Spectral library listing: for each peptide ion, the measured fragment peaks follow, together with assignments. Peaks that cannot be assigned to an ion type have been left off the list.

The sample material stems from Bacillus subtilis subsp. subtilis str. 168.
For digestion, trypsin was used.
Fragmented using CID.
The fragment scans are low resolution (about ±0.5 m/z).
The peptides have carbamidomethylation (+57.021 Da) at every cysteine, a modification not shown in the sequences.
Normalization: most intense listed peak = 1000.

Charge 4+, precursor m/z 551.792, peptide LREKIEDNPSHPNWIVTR
```
1. (375.2,90) [y3+]
2. (385.3,41) [b6++]
3. (488.4,99) [y4+]
4. (511.2,126) [b13+++]
5. (527.5,50) [b4+]
6. (603.9,125) [y10++]
7. (651.6,144) [b11-H2O++]
8. (660.6,1000) [b11++]
9. (674.4,151) [y5+]
10. (675.5,59) [y5+ iso1]
11. (718.6,74) [y12++]
12. (783.1,44) [y13++]
13. (788.6,52) [y6+]
14. (885.6,54) [y7+]
```
Probability: 99%

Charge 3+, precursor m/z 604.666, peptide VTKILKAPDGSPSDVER
```
1. (312.2,149) [b3-NH3+]
2. (351.8,354) [y6++]
3. (403.3,187) [y3+]
4. (442.4,205) [b4+]
5. (484.0,197) [b9++]
6. (529.9,354) [y10++]
7. (538.2,1000) [y15+++]
8. (547.1,151) [b11-H2O++ or b16+++]
9. (565.5,273) [y11++]
10. (571.9,354) [y16+++]
11. (587.3,596) [y5-H2O+]
12. (629.5,147) [y12++]
13. (686.1,665) [y13++]
14. (702.4,534) [y6+]
15. (703.4,248) [y6+ iso1]
16. (742.6,910) [y14++]
17. (754.7,123) [b7+]
18. (806.7,714) [y15++]
19. (846.5,186) [y8+]
20. (1058.6,165) [y10+]
```
Probability: 99%